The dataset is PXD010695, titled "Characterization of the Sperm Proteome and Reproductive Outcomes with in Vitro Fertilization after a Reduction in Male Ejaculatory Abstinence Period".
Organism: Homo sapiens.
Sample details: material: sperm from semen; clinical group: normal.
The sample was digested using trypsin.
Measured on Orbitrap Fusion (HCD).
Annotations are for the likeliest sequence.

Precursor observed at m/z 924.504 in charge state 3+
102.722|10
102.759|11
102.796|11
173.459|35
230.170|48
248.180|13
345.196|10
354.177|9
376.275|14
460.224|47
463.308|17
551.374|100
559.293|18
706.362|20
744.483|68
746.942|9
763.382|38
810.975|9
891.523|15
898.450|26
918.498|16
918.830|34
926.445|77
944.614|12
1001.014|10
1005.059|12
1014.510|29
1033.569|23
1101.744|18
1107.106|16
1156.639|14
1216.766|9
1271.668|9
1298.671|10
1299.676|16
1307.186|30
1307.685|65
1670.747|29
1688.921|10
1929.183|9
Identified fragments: 376.28 -> y1 +K[TMT6plex], 463.31 -> y2 +S, 744.48 -> y5 +PAL, 1101.74 -> y6 +K[TMT6plex], 551.37 -> y6++, 1216.77 -> y7 +D, 746.94 -> y9++ +FE, 810.98 -> y10++ +Q, 1005.06 -> y13++ +YPQ, 1033.57 -> y14++ +G, 1107.11 -> y15++ +F, 1156.64 -> y16++ +V, 345.20 -> b1 +[TMT6plex]-D, 460.22 -> b2 +D, 559.29 -> b3 +V, 706.36 -> b4 +F, 763.38 -> b5 +G, 926.45 -> b6 +Y, 1670.75 -> b12, 1014.51 -> b13++ +K[TMT6plex], 898.45 -> a6, 918.50 -> precursor-H2O+++, 918.83 -> precursor-NH3+++, 354.18 -> internal-PQQ, 230.17 -> intact tag
Possible identities:
* [TMT6plex]-DDVFGYPQQFEDK[TMT6plex]PALSK[TMT6plex] (0.99)
Formula: C119[13C]12H198N25[15N]3O37
Monoisotopic mass: 2770.4786 Da
Bond coverage: 13 of 17
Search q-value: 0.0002
From protein: Ubiquitin carboxyl-terminal hydrolase 9X (USP9X, Q93008)
Position in protein: 1615-1632
Precursor neutral mass: 2770.490 Da
Order not shown by the fragments: P7-Q8, F10-E11, P14-L16